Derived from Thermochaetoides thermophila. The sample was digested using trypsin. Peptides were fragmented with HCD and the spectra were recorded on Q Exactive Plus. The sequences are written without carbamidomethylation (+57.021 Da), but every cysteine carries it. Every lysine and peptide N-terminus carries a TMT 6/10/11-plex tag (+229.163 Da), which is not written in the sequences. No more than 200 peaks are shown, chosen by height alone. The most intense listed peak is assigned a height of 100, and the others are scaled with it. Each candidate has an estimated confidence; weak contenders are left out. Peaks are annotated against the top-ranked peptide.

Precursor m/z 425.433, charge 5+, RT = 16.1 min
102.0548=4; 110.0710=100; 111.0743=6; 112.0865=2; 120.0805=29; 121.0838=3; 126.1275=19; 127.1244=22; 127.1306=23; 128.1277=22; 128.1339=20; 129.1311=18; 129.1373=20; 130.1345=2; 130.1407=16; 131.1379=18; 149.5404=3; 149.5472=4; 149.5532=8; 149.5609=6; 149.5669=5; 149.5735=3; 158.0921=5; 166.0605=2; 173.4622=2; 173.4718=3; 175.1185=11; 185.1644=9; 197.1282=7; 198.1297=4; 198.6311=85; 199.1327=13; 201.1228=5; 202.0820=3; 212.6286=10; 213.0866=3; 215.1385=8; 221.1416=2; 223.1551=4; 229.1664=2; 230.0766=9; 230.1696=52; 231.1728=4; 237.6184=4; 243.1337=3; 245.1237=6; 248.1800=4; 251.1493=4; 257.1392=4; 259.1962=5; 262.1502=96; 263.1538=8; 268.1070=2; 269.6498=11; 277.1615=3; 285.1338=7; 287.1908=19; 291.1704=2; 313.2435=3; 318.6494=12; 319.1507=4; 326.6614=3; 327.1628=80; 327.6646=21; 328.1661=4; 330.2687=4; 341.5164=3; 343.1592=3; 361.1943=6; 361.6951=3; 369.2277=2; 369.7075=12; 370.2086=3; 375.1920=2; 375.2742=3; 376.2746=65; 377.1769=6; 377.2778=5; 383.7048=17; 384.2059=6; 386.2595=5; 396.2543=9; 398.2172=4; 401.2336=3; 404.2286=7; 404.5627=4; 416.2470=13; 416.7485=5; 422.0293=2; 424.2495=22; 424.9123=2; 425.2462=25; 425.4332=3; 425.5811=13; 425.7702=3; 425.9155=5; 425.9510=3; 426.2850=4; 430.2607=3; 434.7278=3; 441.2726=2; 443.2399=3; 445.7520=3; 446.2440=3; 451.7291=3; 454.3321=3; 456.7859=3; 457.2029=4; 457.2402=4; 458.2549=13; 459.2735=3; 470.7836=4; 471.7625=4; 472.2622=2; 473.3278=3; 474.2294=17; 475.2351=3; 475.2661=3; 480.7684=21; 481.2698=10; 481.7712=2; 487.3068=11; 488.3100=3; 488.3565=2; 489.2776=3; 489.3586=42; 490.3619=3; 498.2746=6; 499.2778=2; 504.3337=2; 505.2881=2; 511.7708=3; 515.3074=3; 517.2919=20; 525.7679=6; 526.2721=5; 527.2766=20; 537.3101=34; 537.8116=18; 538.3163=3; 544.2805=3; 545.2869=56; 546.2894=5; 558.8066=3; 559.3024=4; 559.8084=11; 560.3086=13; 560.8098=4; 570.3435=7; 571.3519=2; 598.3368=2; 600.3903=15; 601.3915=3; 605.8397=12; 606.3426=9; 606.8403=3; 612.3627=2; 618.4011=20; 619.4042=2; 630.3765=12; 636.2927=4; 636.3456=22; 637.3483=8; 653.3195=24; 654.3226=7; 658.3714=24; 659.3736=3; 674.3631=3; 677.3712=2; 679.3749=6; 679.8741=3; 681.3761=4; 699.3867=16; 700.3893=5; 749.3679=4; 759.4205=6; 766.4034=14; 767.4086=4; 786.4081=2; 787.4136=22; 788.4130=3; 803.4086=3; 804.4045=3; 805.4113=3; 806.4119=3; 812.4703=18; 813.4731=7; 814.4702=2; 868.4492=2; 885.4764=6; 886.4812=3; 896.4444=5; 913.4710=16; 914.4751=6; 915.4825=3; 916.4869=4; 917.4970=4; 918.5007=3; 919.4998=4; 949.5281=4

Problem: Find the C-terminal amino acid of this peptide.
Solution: Residue: arginine (R).

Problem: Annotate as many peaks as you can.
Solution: 175.12 y1 +R; 262.15 y2 +S; 377.18 y3 +D; 474.23 y4 +P; 237.62 y4(2+); 416.25 y5(2+) +K; 480.77 y6(2+) +E; 537.31 y7(2+) +L; 605.84 y8(2+) +H; 404.23 y8(3+); 679.37 y9(2+) +F; 287.19 b1 +G; 212.63 b2(2+) +H; 269.65 b3(2+) +N; 653.32 b4 +D; 327.16 b4(2+); 766.40 b5 +L; 383.70 b5(2+); 913.47 b6 +F; 457.24 b6(2+); 525.77 b7(2+) +H; 158.09 y1-NH3; 245.12 y2-NH3; 457.20 y4-NH3; 471.76 y6-H2O(2+); 636.29 b4-NH3; 318.65 b4-NH3(2+); 375.19 b5-NH3(2+); 896.44 b6-NH3; 259.20 a1; 396.25 a2; 885.48 a6; 422.03 precursor-NH3(5+); 425.43 precursor(5+); 202.08 internal-ND-CO; 213.09 internal-PD; 215.14 internal-LE-CO; 223.16 internal-HL-CO; 230.08 internal-ND; 243.13 internal-LE; 251.15 internal-HL; 257.14 internal-FH-CO; 285.13 internal-FH; 343.16 internal-NDL; 398.22 internal-LFH; 487.31 internal-EK; 570.34 internal-KPD; 600.39 internal-LEK; 699.39 internal-EKPD; 102.05 Imm-E; 110.07 Imm-H; 112.09 Imm-R-NH3; 120.08 Imm-F; 230.17 tag ion; 126.13 reporter ion; 127.12 reporter ion; 127.13 reporter ion; 128.13 reporter ion; 128.13 reporter ion; 129.13 reporter ion; 129.14 reporter ion; 130.13 reporter ion; 130.14 reporter ion; 131.14 reporter ion; 111.07 Imm-H 13C; 121.08 Imm-F 13C; 231.17 tag ion 13C; 263.15 y2 13C; 319.15 b4-NH3(2+) 13C; 327.66 b4(2+) 13C; 328.17 b4(2+) 13C2; 384.21 b5(2+) 13C; 404.56 y8(3+) 13C; 416.75 y5(2+) 13C; 472.26 y6-H2O(2+) 13C; 475.24 y4 13C; 481.27 y6(2+) 13C; 481.77 y6(2+) 13C2; 488.31 internal-EK 13C; 526.27 b7(2+) 13C; 537.81 y7(2+) 13C; 538.32 y7(2+) 13C2; 571.35 internal-KPD 13C; 601.39 internal-LEK 13C; 606.34 y8(2+) 13C; 606.84 y8(2+) 13C2; 654.32 b4 13C; 679.87 y9(2+) 13C; 700.39 internal-EKPD 13C; 767.41 b5 13C; 886.48 a6 13C; 914.48 b6 13C; 915.48 b6 13C2

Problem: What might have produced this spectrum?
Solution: GHNDLFHLEKPDSR - 0.99